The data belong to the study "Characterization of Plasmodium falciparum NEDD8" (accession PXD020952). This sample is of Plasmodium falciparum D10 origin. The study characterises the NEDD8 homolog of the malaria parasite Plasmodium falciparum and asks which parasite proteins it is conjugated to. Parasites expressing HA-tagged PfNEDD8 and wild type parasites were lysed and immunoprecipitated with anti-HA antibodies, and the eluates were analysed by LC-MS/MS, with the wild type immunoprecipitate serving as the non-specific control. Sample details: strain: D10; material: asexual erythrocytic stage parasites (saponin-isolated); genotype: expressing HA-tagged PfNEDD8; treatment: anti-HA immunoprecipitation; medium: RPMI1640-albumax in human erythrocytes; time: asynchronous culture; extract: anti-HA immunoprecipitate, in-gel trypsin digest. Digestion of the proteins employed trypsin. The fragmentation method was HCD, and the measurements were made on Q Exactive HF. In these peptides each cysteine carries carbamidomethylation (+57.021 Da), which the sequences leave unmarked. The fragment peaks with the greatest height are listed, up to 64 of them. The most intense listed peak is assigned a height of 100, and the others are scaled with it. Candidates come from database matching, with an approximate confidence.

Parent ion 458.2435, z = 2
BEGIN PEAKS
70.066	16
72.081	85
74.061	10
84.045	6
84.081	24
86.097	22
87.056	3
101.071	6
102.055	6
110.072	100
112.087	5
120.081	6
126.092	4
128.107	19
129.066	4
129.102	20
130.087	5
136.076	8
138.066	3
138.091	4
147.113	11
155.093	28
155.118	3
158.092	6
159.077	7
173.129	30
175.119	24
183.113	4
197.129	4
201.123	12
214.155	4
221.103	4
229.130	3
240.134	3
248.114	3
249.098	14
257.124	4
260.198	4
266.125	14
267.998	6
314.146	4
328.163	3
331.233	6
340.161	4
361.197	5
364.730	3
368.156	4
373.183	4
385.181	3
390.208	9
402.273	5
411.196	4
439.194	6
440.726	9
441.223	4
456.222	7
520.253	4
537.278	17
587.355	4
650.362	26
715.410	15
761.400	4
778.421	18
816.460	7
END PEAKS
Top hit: HQIFGSAR - almost certain
Matched intensity: 41%
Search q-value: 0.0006
Protein match: 40S ribosomal protein S11, putative (PF3D7_0317600, O77381)
Position in protein: 148-155
Species: Plasmodium falciparum
Measured neutral mass: 914.472 Da
Stretches of unproven order: G5-A7
Fragment matches:
BEGIN PEAKS
70.066	16 = ?
72.081	85 = ?
74.061	10 = ?
84.045	6 = Q-NH3 immonium
84.081	24 = ?
86.097	22 = L/I immonium
87.056	3 = ?
101.071	6 = Q immonium
102.055	6 = ?
110.072	100 = H immonium
112.087	5 = R-NH3 immonium
120.081	6 = F immonium
126.092	4 = ?
128.107	19 = ?
129.066	4 = ?
129.102	20 = ?
130.087	5 = ?
136.076	8 = ?
138.066	3 = ?
138.091	4 = ?
147.113	11 = ?
155.093	28 = ?
155.118	3 = ?
158.092	6 = y1-NH3+
159.077	7 = ?
173.129	30 = ?
175.119	24 = y1+
183.113	4 = ?
197.129	4 = ?
201.123	12 = ?
214.155	4 = ?
221.103	4 = ?
229.130	3 = y2-NH3+
240.134	3 = ?
248.114	3 = b2-H2O+
249.098	14 = b2-NH3+
257.124	4 = ?
260.198	4 = ?
266.125	14 = b2+
267.998	6 = ?
314.146	4 = ?
328.163	3 = ?
331.233	6 = ?
340.161	4 = ?
361.197	5 = b3-H2O+
364.730	3 = ?
368.156	4 = ?
373.183	4 = y4-NH3+
385.181	3 = ?
390.208	9 = y4+
402.273	5 = ?
411.196	4 = ?
439.194	6 = ?
440.726	9 = ?
441.223	4 = ?
456.222	7 = ?
520.253	4 = y5-NH3+
537.278	17 = y5+
587.355	4 = ?
650.362	26 = y6+
715.410	15 = ?
761.400	4 = y7-NH3+
778.421	18 = y7+
816.460	7 = ?
END PEAKS